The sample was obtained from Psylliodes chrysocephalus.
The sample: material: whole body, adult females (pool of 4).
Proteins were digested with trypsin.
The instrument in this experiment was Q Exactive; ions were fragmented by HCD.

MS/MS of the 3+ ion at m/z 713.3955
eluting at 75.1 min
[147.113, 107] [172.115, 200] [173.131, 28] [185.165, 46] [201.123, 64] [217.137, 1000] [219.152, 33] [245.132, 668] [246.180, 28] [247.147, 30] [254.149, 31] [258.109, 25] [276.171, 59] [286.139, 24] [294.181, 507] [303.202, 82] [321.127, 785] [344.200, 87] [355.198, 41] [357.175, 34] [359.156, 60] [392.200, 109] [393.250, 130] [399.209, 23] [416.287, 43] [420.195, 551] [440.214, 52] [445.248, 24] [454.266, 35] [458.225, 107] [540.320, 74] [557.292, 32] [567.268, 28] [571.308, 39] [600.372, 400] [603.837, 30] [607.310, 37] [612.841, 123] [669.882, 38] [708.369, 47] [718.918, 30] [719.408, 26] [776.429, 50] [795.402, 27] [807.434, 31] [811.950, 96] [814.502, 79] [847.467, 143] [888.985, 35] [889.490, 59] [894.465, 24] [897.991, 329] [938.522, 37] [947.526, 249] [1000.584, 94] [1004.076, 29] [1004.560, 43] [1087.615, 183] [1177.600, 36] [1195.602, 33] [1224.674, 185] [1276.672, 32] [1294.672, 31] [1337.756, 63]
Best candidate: MLVTAADVIHSWTIPSLGVK, almost certain
Mods: none; Elemental formula: C98H160N24O27S; Share of listed intensity explained: 58%; Bonds covered: 17 of 19; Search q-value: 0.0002; From protein: Cytochrome c oxidase subunit 2 (cox2, A0A3G1GS59); Organism: Psylliodes chrysocephalus; Precursor neutral mass: 2137.165 Da; Order not shown by the fragments: T13-I14, P15-S16
Peak identities: 147.113 (y1), 201.123 (int. VT), 217.137 (a2), 245.132 (b2), 246.180 (y2), 258.109 (int. AAD), 286.139 (int. ADV), 303.202 (y3), 344.200 (b3), 355.198 (int. PSLG), 357.175 (int. AADV), 359.156 (int. TAAD), 416.287 (y4), 445.248 (b4), 454.266 (int. PSLGV), 600.372 (y6), 603.837 (y11-H2O 2+), 612.841 (y11 2+), 718.918 (y13 2+), 776.429 (y14 2+), 811.950 (y15 2+), 814.502 (y8), 847.467 (y16 2+), 888.985 (y17-H2O 2+), 889.490 (y17-H2O 2+ 13C), 897.991 (y17 2+), 938.522 (y18-H2O 2+), 947.526 (y18 2+), 1000.584 (y9), 1004.076 (y19 2+), 1087.615 (y10), 1224.674 (y11), 1337.756 (y12)